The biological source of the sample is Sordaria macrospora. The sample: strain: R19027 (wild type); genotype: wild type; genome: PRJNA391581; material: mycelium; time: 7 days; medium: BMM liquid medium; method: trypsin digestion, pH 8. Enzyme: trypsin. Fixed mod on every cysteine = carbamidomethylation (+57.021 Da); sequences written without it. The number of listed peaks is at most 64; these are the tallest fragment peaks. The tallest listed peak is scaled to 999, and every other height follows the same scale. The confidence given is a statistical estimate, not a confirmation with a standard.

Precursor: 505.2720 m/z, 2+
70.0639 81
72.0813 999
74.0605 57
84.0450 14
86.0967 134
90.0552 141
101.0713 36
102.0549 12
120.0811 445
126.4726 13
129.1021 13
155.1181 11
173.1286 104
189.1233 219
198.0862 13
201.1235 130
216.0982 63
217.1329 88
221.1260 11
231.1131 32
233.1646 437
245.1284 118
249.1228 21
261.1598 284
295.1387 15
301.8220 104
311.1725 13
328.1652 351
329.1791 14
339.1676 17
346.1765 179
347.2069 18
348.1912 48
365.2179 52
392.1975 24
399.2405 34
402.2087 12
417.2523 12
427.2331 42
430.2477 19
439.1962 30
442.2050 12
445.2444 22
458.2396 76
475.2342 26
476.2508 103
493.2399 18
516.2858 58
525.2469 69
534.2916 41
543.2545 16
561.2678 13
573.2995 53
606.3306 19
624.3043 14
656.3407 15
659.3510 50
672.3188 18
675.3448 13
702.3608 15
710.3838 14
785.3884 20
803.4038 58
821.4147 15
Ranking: {"FLSQPFTVA": "99%"}
Calculated mass: 1008.5280 Da | Matched intensity: 86% | Backbone bonds with an ion: 6 of 8 | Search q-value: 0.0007 | Protein: ATP synthase subunit beta (SMACR_04164, A0A8S8ZKG8) | Residues: 451-459 | Taxon: Sordaria macrospora | Measured neutral mass: 1008.529 Da | Specificity: one end was not made by the enzyme | Residues the ladder does not order: F1-L2, F6-T7
Fragment annotation:
| m/z | ion |
|---|---|
| 90.0552 | y1 |
| 189.1233 | y2 |
| 534.2916 | y5 |
| 261.1598 | b2 |
| 348.1912 | b3 |
| 476.2508 | b4 |
| 573.2995 | b5 |
| 821.4147 | b7 |
| 516.2858 | y5-H2O |
| 458.2396 | b4-H2O |
| 702.3608 | b6-H2O |
| 803.4038 | b7-H2O |
| 233.1646 | a2 |
| 173.1286 | int. LS-CO |
| 198.0862 | int. SQ-H2O |
| 201.1235 | int. LS |
| 216.0982 | int. SQ |
| 217.1329 | int. PF-CO |
| 221.1260 | int. FT-CO |
| 231.1131 | int. FT-H2O |
| 245.1284 | int. PF |
| 249.1228 | int. FT |
| 311.1725 | int. LSQ-H2O |
| 328.1652 | int. PFT-H2O |
| 329.1791 | int. LSQ |
| 346.1765 | int. PFT |
| 445.2444 | int. PFTV |
| 70.0639 | Imm-P |
| 72.0813 | Imm-V |
| 74.0605 | Imm-T |
| 84.0450 | Imm-Q-NH3 |
| 86.0967 | Imm-L/I |
| 101.0713 | Imm-Q |
| 120.0811 | Imm-F |